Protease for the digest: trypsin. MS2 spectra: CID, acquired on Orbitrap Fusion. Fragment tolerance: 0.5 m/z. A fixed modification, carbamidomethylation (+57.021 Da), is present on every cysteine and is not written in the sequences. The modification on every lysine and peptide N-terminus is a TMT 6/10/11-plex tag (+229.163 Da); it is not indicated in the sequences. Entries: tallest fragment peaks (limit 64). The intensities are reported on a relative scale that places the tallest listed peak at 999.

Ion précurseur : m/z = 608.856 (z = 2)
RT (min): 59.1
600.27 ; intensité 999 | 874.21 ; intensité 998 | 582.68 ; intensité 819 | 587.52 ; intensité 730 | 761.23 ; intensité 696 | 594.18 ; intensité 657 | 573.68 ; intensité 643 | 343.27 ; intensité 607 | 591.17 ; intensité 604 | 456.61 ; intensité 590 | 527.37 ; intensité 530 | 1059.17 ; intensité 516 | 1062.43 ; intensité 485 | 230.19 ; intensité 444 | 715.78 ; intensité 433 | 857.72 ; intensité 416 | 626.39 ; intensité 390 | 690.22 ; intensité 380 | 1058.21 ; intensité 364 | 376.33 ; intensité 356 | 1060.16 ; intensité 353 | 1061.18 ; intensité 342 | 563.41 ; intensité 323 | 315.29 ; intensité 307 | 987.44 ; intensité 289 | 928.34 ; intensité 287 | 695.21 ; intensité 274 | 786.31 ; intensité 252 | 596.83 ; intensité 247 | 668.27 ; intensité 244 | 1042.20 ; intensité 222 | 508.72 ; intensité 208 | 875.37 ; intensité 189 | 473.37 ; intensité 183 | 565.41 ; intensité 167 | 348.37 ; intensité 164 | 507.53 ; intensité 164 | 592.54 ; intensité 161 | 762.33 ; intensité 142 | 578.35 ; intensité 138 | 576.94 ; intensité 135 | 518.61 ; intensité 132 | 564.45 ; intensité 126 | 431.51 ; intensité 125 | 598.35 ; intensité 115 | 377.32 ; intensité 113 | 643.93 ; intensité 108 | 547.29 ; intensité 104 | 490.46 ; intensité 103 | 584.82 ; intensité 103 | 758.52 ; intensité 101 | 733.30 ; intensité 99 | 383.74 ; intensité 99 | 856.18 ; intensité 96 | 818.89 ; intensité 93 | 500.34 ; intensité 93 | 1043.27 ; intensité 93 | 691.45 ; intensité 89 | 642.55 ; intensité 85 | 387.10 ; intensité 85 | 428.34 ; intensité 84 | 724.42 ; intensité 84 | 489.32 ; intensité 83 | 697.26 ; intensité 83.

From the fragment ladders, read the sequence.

With a charge of 2+, the precursor at m/z 608.856 amounts to 1215.697 Da as a neutral molecule.

y series read C-terminus first; origin at water plus a proton (19.018):
y? 591.17: +572.15 = an unread stretch
y? 690.22: +99.05 = V
y? 761.23: +71.01 = A
y? 874.21: +112.98 = L/I
Last y -> MH+ (whole peptide): 342.49 = L/I with the terminal +229.16

b ladder, starting at 1.007 for a proton, read from the N-terminus:
b1 343.27: +342.26 = L/I with the terminal +229.16
b3 527.37: +184.10 = maybe A + L/I, or P + S; order not shown
b4 626.39: +99.02 = V
b5 786.31: +159.92 = C(+57.02)
b7 928.34: +142.03 = possibly A + A
End of the b ladder to MH+ - H2O: 270.35 = maybe N + R; order not shown

These singly charged ions give only part of the sequence: LLAVC(142.03 Da)(270.35 Da). Mass does not tell L from I, so L stands for either.

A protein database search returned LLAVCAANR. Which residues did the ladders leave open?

AA accounts for the 142.03 gap (calc. 142.074).
NR accounts for the 270.35 gap (calc. 270.144).
The peptide's calculated mass is 1215.696 Da.

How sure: 0.99
Annotated peaks:
315.29 a1
343.27 b1
428.34 a2
527.37 b3
591.17 y5
626.39 b4
690.22 y6
761.23 y7
762.33 y7 M+1
786.31 b5
874.21 y8
875.37 y8 M+1
928.34 b7